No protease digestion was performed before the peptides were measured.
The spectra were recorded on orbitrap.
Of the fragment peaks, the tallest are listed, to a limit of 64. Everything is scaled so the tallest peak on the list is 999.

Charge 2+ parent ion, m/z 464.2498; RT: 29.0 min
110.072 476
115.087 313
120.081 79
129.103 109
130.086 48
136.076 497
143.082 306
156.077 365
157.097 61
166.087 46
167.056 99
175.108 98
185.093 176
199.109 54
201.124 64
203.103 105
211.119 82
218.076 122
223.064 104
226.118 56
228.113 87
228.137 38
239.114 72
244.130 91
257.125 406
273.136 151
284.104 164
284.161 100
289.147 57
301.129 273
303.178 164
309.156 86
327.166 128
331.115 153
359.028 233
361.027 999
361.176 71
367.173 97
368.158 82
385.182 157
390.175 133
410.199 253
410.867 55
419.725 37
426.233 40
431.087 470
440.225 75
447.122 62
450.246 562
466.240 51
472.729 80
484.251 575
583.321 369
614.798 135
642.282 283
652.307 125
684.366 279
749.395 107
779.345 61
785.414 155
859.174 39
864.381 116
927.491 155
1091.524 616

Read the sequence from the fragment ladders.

Converting the precursor at m/z 464.2498 (2+) to neutral mass gives 926.485 Da.

y series from the C-terminal end, starting value H2O + H+ (19.018):
y1 156.077: +137.059 = H
y2 257.125: +101.048 = T
y3 385.182: +128.057 = Q
y4 484.251: +99.069 = V
y5 583.321: +99.070 = V
y6 684.366: +101.045 = T
y7 785.414: +101.048 = T
The last y ion falls 142.08 short of MH+, which corresponds to perhaps A + A

b-ion series, N-terminus onward, starting at 1.007 (a proton):
b2 143.082: +142.075 = perhaps A + A
b3 244.130: +101.048 = T

The steps fix (142.075 Da)TTVVQTH, where a mass stands for residues that they leave open.

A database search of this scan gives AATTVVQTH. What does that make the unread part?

142.075 Da is AA, whose residues add up to 142.074.
The peptide's calculated mass is 926.482 Da.

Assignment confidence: secure, 99%
Fragment annotation:
| m/z | ion |
|---|---|
| 484.251 | y4 |
| 110.072 | immonium H |
| 257.125 | y2 |
| 583.321 | y5 |
| 156.077 | y1 |
| 115.087 | a2 |
| 143.082 | b2 |
| 684.366 | y6 |
| 385.182 | y3 |
| 785.414 | y7 |
| 927.491 | prec |
| 327.166 | b4-H2O |
| 367.173 | y3-H2O |
| 244.130 | b3 |
| 368.158 | y3-NH3 |
| 239.114 | y2-H2O |
| 226.118 | b3-H2O |
| 466.240 | y4-H2O |
| 426.233 | b5-H2O |
| 419.725 | y8-H2O++ |